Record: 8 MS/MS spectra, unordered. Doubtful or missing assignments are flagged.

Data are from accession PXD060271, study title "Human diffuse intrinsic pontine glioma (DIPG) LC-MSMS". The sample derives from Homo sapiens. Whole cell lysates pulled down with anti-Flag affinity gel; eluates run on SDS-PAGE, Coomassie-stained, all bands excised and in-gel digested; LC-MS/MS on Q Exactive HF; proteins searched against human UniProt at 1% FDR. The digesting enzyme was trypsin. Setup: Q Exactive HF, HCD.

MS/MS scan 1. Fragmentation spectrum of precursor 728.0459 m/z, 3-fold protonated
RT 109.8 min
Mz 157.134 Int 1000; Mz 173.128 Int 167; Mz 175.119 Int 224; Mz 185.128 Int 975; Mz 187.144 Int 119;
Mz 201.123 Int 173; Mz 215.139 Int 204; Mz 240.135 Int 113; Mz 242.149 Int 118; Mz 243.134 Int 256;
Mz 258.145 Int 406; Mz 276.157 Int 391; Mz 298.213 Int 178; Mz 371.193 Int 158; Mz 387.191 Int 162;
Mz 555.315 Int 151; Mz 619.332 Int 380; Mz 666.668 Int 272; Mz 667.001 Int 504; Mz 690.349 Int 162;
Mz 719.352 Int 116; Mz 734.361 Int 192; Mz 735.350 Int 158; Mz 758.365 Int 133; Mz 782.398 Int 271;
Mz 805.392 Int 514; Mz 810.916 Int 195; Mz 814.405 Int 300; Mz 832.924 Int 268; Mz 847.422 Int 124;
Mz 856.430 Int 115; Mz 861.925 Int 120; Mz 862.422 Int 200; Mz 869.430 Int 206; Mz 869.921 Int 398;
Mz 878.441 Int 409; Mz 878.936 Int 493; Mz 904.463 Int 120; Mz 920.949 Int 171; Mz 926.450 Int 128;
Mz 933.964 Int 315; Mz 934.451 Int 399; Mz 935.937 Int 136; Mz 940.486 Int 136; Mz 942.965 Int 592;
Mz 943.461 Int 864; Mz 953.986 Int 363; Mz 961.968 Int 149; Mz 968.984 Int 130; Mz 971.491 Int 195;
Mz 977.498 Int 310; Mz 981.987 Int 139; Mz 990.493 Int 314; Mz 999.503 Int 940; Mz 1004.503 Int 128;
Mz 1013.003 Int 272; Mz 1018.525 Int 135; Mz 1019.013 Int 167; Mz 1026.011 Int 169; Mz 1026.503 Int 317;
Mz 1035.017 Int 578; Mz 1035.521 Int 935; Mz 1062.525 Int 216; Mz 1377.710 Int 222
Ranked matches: unidentified

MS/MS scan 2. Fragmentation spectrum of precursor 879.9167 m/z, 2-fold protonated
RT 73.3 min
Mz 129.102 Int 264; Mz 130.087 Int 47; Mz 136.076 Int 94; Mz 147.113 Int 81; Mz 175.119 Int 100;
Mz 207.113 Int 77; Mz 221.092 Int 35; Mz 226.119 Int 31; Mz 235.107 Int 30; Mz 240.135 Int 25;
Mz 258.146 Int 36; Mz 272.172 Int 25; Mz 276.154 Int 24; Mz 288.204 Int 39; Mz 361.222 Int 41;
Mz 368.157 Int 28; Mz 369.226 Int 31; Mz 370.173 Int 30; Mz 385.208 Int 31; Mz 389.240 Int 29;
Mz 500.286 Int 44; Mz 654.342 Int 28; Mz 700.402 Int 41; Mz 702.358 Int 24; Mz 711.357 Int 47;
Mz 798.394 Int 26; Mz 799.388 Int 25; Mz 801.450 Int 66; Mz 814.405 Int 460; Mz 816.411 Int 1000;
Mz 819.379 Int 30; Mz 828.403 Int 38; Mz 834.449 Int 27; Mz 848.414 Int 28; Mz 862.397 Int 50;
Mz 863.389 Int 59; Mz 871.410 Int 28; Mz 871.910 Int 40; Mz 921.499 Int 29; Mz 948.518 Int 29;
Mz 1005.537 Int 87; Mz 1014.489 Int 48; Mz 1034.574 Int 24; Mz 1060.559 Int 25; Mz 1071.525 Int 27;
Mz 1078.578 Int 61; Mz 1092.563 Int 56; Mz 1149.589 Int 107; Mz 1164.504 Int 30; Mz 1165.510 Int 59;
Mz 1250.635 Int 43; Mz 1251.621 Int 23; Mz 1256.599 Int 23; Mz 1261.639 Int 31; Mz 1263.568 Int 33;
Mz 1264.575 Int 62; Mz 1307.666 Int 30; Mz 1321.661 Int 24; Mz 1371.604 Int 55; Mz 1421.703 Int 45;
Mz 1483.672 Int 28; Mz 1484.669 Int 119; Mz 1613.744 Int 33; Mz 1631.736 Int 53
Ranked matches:
* KFGYVD[-18.0106]FESAEDLEK, probability 10%
* KFGYVDFESAED[-18.0106]LEK, probability 10%
* KFGYVDFES[-18.0106]AEDLEK, probability 5%
* other, probability 75%
The peaks do not settle the modification site.
Assigned peaks, taking the likeliest candidate: 129.102 = y1-H2O | 130.087 = y1-NH3 | 136.076 = imm Y | 147.113 = y1 | 258.146 = y2-H2O | 276.154 = y2 | 389.240 = y3 | 871.410 = prec-NH3 2+ | 871.910 = prec-NH3 2+ 13C | 1164.504 = y10 | 1263.568 = y11 | 1483.672 = b13

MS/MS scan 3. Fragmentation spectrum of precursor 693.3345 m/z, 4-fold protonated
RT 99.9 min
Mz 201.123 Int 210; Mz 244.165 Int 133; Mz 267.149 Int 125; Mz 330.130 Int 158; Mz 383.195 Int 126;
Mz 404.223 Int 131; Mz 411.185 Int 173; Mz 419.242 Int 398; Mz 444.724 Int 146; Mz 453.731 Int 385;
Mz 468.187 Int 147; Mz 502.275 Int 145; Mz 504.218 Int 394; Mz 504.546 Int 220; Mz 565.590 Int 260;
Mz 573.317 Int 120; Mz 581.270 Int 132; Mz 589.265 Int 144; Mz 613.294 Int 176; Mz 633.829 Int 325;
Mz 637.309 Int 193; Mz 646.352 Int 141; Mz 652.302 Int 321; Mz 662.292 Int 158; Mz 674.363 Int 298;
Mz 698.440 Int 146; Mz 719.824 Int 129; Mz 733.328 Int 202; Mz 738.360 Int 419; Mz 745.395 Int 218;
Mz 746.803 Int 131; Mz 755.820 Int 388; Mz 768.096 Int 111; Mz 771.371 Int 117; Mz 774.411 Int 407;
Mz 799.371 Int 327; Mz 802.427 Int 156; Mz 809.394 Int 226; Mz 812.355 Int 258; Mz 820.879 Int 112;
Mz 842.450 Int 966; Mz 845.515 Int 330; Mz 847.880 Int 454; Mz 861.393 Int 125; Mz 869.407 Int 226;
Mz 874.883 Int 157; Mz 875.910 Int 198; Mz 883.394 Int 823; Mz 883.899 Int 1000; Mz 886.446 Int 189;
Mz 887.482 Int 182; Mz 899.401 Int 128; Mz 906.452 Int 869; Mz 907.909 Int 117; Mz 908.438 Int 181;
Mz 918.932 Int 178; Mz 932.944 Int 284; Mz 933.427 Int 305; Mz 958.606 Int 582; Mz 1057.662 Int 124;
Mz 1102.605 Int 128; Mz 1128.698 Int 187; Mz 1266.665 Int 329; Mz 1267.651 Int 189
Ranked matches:
* HSQDLAFLSMLNDIAAVPATAM[+15.9949]PFR with a calcium ion in place of two protons (+37.947 Da); the site is not settled, probability 90%
Assigned peaks: 419.242 = y3 | 444.724 = y8-H2O 2+ | 453.731 = y8 2+ | 468.187 = b4 | 502.275 = y4-CH4SO | 573.317 = y5-CH4SO | 581.270 = b5 | 613.294 = b11-H2O 2+ | 637.309 = y5 | 652.302 = b6 | 674.363 = y6-CH4SO | 738.360 = y6 | 745.395 = y7-CH4SO | 746.803 = b13-H2O 2+ | 755.820 = b13 2+ | 799.371 = b7 | 809.394 = y7 | 812.355 = b14 2+ | 820.879 = y15 2+ | 842.450 = y8-CH4SO | 847.880 = b15 2+ | 874.883 = b16-NH3 2+ | 883.394 = b16 2+ | 883.899 = b16 2+ 13C | 906.452 = y8 | 932.944 = b17 2+

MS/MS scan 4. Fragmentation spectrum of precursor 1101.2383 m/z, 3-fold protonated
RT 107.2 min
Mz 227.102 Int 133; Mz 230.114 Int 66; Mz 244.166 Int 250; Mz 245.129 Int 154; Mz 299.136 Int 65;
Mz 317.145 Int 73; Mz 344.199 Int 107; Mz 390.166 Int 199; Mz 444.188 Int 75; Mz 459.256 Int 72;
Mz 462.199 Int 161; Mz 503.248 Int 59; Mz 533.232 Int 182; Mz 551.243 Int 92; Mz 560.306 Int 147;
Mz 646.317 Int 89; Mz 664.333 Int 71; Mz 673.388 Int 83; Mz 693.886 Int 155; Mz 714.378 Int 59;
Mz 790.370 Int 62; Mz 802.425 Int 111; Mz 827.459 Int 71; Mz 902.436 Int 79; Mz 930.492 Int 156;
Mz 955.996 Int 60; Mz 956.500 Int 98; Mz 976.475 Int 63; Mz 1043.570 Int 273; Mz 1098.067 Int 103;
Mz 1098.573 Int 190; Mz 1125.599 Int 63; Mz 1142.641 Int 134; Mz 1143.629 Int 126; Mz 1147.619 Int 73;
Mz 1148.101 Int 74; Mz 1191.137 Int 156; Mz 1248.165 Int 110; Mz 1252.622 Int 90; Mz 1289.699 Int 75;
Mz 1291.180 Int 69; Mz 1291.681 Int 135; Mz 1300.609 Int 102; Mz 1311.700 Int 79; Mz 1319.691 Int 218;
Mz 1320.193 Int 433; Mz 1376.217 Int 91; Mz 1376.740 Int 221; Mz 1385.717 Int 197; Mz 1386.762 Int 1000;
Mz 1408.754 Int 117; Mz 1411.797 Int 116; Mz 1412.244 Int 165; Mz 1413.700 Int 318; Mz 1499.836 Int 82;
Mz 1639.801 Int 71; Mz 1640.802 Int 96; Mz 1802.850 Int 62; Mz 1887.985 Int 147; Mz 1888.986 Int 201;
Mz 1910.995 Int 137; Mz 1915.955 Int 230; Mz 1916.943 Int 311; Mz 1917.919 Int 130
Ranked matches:
* SAASYALGSISVGNLPEYLPFVLQEITSQPK and a sodium ion in place of a proton (+21.982 Da), position not fixed by the fragments, probability 90%
Assigned peaks: 230.114 = b3 | 244.166 = y2 | 245.129 = int. PF | 299.136 = b4-H2O | 317.145 = b4 | 344.199 = int. PFV | 459.256 = y4 | 462.199 = b5-H2O | 533.232 = b6-H2O | 551.243 = b6 | 560.306 = y5 | 646.317 = b7-H2O | 664.333 = b7 | 673.388 = y6 | 693.886 = y12 2+ | 714.378 = int. PFVLQE | 790.370 = b9-H2O | 802.425 = y7 | 930.492 = y8 | 955.996 = y16 2+ | 956.500 = y16 2+ 13C | 1043.570 = y9 | 1098.067 = y19 2+ | 1098.573 = y19 2+ 13C | 1125.599 = y10-NH3 | 1142.641 = y10 | 1147.619 = y20 2+ | 1191.137 = y21 2+ | 1289.699 = y11 | 1291.180 = y23 2+ | 1291.681 = y23 2+ 13C | 1319.691 = y24 2+ | 1320.193 = y24 2+ 13C | 1376.217 = y25 2+ | 1386.762 = y12 | 1499.836 = y13 | 1639.801 = b17 | 1640.802 = b17 13C | 1802.850 = b18 | 1910.995 = y16 | 1915.955 = b19 | 1916.943 = b19 13C

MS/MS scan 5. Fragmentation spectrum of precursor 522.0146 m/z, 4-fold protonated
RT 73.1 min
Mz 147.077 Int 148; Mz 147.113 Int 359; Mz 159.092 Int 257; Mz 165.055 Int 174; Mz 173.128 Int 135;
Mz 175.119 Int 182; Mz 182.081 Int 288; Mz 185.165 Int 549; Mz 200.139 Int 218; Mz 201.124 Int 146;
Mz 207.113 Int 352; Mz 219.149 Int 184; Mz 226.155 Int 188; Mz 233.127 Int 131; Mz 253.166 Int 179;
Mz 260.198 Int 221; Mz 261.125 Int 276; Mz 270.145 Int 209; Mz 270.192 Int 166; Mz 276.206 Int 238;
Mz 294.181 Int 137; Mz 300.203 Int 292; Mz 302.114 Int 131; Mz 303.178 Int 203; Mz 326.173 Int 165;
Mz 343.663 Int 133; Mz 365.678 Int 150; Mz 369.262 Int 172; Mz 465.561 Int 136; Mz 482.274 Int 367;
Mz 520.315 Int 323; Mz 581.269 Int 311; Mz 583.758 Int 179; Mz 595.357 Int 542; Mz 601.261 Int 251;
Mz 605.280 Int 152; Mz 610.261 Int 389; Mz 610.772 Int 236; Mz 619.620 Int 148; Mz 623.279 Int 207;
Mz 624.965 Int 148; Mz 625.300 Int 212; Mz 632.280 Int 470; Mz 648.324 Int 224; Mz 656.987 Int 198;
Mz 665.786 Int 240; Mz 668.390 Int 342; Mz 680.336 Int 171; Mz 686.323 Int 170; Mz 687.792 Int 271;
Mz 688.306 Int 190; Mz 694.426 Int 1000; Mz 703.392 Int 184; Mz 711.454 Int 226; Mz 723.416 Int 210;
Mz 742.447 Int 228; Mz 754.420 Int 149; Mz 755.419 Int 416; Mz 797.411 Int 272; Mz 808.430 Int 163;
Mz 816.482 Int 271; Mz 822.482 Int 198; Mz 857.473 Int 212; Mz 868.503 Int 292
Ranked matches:
* VIRPLDQPSSFDATPYIK with a calcium ion in place of two protons (+37.947 Da) (unlocalised), probability 40%
* other, probability 60%
Assigned peaks: 147.113 = y1 | 185.165 = a2 | 260.198 = y2 | 270.145 = int. ATP | 326.173 = int. PLD | 369.262 = b3 | 482.274 = int. RPLD | 520.315 = y4 | 583.758 = y10 2+ | 623.279 = y11-H2O 2+ | 624.965 = y16 3+ | 625.300 = y16 3+ 13C | 632.280 = y11 2+ | 687.792 = y12-NH3 2+ | 694.426 = b6 | 822.482 = b7

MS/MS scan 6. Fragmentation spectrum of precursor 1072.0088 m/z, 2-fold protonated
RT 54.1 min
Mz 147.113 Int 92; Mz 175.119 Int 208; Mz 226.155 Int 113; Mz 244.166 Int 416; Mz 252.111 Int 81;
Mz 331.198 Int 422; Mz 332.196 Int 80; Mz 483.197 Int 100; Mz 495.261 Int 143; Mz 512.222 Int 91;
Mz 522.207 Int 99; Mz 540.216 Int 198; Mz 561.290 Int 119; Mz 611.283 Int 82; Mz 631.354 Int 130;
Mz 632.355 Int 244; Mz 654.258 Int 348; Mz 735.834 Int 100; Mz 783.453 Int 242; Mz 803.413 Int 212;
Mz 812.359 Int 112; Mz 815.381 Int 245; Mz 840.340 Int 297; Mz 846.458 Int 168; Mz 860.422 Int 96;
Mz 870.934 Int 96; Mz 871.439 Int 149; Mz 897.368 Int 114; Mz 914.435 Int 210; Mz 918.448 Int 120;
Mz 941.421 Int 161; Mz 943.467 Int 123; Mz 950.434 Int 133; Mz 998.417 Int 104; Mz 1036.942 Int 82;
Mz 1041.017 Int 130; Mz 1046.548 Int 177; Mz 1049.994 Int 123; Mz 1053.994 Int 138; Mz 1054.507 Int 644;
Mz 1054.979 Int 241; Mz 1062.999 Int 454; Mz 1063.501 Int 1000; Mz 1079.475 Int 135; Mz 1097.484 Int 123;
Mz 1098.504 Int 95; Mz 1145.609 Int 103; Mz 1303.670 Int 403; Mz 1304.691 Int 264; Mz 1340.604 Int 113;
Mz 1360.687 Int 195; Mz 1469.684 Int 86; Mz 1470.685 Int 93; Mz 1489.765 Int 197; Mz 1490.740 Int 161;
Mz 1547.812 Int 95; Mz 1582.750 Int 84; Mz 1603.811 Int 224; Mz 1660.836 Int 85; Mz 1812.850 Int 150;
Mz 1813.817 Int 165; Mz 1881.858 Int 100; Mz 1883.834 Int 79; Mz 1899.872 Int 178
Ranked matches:
* [+57.0215]-GGSGSHNWGTVKDELTESPK, probability 65%
* other, probability 35%
Assigned peaks: 147.113 = y1 | 226.155 = y2-H2O | 244.166 = y2 | 252.111 = int. HN | 331.198 = y3 | 512.222 = a6 | 522.207 = b6-H2O | 540.216 = b6 | 561.290 = y5 | 654.258 = b7 | 803.413 = y7 | 840.340 = b8 | 870.934 = y15 2+ | 871.439 = y15 2+ 13C | 897.368 = b9 | 914.435 = y16 2+ | 918.448 = y8 | 941.421 = b18-H2O 2+ | 950.434 = b18 2+ | 998.417 = b10 | 1046.548 = y9 | 1062.999 = prec-H2O 2+ | 1063.501 = prec-NH3 2+ | 1079.475 = b11-H2O | 1097.484 = b11 | 1145.609 = y10 | 1303.670 = y12 | 1340.604 = b13 | 1489.765 = y13 | 1582.750 = b15 | 1603.811 = y14 | 1812.850 = b17 | 1881.858 = b18-H2O | 1899.872 = b18

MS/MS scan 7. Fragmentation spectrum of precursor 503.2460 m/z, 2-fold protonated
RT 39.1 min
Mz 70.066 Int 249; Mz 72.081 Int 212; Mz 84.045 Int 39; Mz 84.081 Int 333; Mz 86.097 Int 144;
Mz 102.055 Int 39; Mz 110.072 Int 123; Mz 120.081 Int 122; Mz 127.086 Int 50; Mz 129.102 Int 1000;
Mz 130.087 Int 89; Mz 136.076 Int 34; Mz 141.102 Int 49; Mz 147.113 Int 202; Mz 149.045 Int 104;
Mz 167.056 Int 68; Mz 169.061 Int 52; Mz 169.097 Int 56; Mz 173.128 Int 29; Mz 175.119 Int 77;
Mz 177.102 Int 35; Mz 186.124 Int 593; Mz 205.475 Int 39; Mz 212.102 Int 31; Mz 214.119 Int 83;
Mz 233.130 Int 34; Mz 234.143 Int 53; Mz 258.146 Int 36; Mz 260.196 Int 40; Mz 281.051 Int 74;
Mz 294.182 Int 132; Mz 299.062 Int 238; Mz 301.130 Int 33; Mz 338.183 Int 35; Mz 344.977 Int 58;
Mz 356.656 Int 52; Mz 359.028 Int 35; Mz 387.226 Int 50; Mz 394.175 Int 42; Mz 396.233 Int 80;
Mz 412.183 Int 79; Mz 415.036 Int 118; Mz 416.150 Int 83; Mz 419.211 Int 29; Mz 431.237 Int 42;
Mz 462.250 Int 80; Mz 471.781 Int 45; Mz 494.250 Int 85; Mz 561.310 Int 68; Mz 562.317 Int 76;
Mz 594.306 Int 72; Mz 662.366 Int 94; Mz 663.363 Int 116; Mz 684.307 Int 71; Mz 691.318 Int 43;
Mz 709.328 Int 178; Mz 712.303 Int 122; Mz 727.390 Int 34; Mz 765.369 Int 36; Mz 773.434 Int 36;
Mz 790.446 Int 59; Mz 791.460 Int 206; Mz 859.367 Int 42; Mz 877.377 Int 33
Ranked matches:
* AD[-18.0106]KDYHFK, probability 85%
* other, probability 15%
Assigned peaks: 84.081 = imm K-NH3 | 110.072 = imm H | 120.081 = imm F | 129.102 = y1-H2O | 130.087 = y1-NH3 | 136.076 = imm Y | 147.113 = y1 | 169.061 = b2 | 294.182 = y2 | 356.656 = b6 2+ | 394.175 = b4-H2O | 412.183 = b4 | 419.211 = y6 2+ | 431.237 = y3 | 594.306 = y4 | 684.307 = a6 | 691.318 = y5-H2O | 709.328 = y5 | 712.303 = b6 | 859.367 = b7

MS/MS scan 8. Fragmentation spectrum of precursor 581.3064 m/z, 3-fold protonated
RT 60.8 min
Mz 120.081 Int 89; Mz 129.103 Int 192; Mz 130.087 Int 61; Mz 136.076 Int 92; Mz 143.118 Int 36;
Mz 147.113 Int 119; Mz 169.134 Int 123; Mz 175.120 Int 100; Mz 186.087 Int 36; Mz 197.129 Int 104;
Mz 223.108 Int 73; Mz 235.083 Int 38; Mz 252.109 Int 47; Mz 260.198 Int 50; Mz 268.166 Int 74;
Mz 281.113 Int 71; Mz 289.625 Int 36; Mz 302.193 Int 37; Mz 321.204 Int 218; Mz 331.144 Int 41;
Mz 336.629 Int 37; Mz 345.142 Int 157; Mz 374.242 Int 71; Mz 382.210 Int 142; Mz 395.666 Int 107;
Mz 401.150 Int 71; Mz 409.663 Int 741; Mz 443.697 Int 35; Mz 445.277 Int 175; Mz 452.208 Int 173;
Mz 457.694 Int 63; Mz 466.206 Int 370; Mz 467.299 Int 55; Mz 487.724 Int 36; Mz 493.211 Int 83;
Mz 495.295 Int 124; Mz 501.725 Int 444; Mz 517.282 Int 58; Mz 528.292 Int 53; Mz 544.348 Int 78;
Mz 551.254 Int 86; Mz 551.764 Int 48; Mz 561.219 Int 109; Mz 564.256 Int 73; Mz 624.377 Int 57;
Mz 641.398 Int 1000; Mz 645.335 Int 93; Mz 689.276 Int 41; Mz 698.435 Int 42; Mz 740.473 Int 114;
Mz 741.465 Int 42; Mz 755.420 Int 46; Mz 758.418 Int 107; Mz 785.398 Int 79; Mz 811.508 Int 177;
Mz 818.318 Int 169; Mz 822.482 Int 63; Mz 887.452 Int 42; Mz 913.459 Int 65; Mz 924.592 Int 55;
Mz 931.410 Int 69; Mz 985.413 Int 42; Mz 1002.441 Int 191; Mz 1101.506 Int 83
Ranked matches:
* NHDH[+57.0215]QEIAVPVANLK, probability 60%
* NHD[+57.0215]HQEIAVPVANLK, probability 15%
* other, probability 25%
The peaks do not settle the modification site.
Assigned peaks, taking the likeliest candidate: 129.103 = y1-H2O | 130.087 = y1-NH3 | 147.113 = y1 | 169.134 = int. VP-CO | 186.087 = int. AN | 197.129 = int. VP | 235.083 = b2-NH3 | 252.109 = b2 | 260.198 = y2 | 268.166 = int. AVP | 281.113 = b4 2+ | 321.204 = y6 2+ | 336.629 = b5-NH3 2+ | 345.142 = b5 2+ | 374.242 = y3 | 382.210 = int. PVAN | 401.150 = b6-NH3 2+ | 409.663 = b6 2+ | 445.277 = y4 | 457.694 = b7-NH3 2+ | 466.206 = b7 2+ | 493.211 = b8-NH3 2+ | 495.295 = int. PVANL | 501.725 = b8 2+ | 544.348 = y5 | 551.254 = b9 2+ | 561.219 = b4 | 624.377 = y6-NH3 | 641.398 = y6 | 689.276 = b5 | 740.473 = y7 | 811.508 = y8 | 818.318 = b6 | 924.592 = y9 | 931.410 = b7 | 985.413 = b8-NH3 | 1002.441 = b8 | 1101.506 = b9